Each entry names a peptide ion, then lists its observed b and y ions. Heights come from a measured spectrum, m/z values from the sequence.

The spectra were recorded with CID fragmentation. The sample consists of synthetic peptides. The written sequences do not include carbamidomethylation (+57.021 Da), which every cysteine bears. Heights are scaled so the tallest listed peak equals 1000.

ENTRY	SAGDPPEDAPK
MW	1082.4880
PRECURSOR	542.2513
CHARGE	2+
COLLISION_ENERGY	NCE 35
#mz|relative abundance|annotation
159.076|50|b2
216.098|30|b3
244.166|40|y2
315.203|40|y3
331.125|560|b4
377.193|130|y7++
428.178|20|b5
434.706|10|y8++
463.217|60|y9++
498.735|30|y10++
525.230|60|b6
654.273|20|b7
656.325|30|y6
753.378|1000|y7
769.300|50|b8
840.337|50|b9
868.405|40|y8
925.426|210|y9

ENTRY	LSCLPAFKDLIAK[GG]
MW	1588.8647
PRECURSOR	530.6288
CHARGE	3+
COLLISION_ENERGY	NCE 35
#mz|relative abundance|annotation
201.123|100|b2
261.156|250|y1
332.193|280|y2
361.154|60|b3
445.277|80|y3
474.238|80|b4
510.298|10|y8++
516.763|40|b9++
558.361|260|y4
573.305|70|b10++
615.366|110|y10++
629.847|80|b11++
642.328|30|b6
665.365|90|b12++
673.388|40|y5
695.382|1000|y11++
738.898|370|y12++
789.396|50|b7
801.483|20|y6
948.551|10|y7
1032.518|10|b9
1116.641|60|y9
1145.602|50|b10

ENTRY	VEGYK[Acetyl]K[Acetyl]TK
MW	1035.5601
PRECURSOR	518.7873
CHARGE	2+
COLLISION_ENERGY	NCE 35
#mz|relative abundance|annotation
229.118|270|b2
248.160|30|y2
286.140|30|b3
404.732|120|y6++
418.266|80|y3
449.203|30|b4
469.253|110|y7++
588.372|140|y4
619.309|30|b5
751.435|50|y5
789.414|30|b6
808.456|1000|y6
890.462|40|b7
937.499|40|y7